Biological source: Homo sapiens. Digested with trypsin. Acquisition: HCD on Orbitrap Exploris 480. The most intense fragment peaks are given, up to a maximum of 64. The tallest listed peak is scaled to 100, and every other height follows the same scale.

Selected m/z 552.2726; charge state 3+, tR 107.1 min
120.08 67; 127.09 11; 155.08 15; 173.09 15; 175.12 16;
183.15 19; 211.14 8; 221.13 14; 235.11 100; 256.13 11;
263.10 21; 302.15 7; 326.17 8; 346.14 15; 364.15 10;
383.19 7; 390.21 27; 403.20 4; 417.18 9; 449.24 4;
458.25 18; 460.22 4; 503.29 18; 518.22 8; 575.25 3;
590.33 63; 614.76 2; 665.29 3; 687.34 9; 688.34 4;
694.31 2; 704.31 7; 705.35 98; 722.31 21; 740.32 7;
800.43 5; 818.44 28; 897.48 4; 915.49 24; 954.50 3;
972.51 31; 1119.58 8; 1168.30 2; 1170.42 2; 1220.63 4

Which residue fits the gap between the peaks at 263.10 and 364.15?
The gap equals 101.05 and corresponds to threonine (T), which has a residue mass of 101.05.

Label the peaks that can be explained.
120.08 = F immonium, 127.09 = int GP-CO, 155.08 = int GP, 173.09 = int TA, 175.12 = y_1, 183.15 = int PL-CO, 211.14 = int PL, 235.11 = a_2, 263.10 = b_2, 302.15 = int FGP, 326.17 = int PLD, 346.14 = b_3-H2O, 364.15 = b_3, 383.19 = int GPLD, 390.21 = y_3, 403.20 = int TFGP, 417.18 = b_4-H2O, 449.24 = y_8-H2O 2+, 458.25 = y_8 2+, 503.29 = y_4, 518.22 = b_5-H2O, 590.33 = y_5, 665.29 = b_6-H2O, 687.34 = y_6-H2O, 705.35 = y_6, 722.31 = b_7-H2O, 740.32 = b_7, 800.43 = y_7-H2O, 818.44 = y_7, 897.48 = y_8-H2O, 915.49 = y_8, 954.50 = y_9-H2O, 972.51 = y_9, 1119.58 = y_10, 1220.63 = y_11

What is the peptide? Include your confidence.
{"DFTATFGPLDSLNTR": 0.99}

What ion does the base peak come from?
The signal at m/z 235.11 is annotated a_2: the first 2 residues (DF), charge 1+, minus CO.

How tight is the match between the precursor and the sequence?
We calculate m/z 552.2739, so the error is -2.3 ppm.

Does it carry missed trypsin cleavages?
Missed sites: 0.

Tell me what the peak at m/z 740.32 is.
m/z: 740.32 | Ion: b_7 | Description: the first 7 residues (DFTATFG), charge 1+